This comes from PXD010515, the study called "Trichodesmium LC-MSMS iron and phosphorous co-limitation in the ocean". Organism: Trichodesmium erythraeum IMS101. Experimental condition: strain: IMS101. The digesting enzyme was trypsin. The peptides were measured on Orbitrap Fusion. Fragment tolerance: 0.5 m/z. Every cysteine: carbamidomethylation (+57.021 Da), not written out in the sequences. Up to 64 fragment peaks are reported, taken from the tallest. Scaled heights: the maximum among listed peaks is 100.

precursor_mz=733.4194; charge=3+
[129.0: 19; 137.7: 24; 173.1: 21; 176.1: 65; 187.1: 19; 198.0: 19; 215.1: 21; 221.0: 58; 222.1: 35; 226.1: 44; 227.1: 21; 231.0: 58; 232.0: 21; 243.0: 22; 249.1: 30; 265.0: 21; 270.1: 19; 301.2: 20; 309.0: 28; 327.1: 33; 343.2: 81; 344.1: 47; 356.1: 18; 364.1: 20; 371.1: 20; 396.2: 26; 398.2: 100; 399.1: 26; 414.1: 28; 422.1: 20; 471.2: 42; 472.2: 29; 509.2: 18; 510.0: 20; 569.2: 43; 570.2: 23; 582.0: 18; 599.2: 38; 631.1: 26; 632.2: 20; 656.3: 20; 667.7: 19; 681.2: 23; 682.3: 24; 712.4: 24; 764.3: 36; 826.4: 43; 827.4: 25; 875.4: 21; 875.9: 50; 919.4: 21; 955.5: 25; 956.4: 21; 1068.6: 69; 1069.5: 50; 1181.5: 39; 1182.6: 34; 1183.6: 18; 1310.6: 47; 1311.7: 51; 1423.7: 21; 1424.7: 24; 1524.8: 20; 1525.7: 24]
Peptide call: FTLSPQTIEILENLQKPVK 99%
Modified residues: none | Elemental formula: C101H168N24O30 | Calculated monoisotopic mass: 2197.2358 Da | Precursor error: +0.3 ppm | Share of listed intensity explained: 45% | Bond coverage: 13 of 18 | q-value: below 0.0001 | Source protein: Uncharacterized protein (Tery_2807, Q110U1) | Position in protein: 111-129 | Species: Trichodesmium erythraeum | Order not shown by the fragments: F1-T2, L3-S4, P5-Q6, P17-K19
Ions assigned:
129.0	y1-H2O
221.0	a2
231.0	b2-H2O
249.1	b2
343.2	y3
414.1	y7 2+
471.2	y4
509.2	b9 2+ or y13 3+
599.2	y5
656.3	y11 2+ or b6-H2O
712.4	y6
826.4	y7
827.4	y7 isotope
875.9	y15 2+
919.4	y16 2+ or b16-H2O 2+
955.5	y8
1068.6	y9
1069.5	y9 isotope
1181.5	y10
1182.6	y10 isotope
1310.6	y11
1423.7	y12
1424.7	y12 isotope
1524.8	y13
1525.7	y13 isotope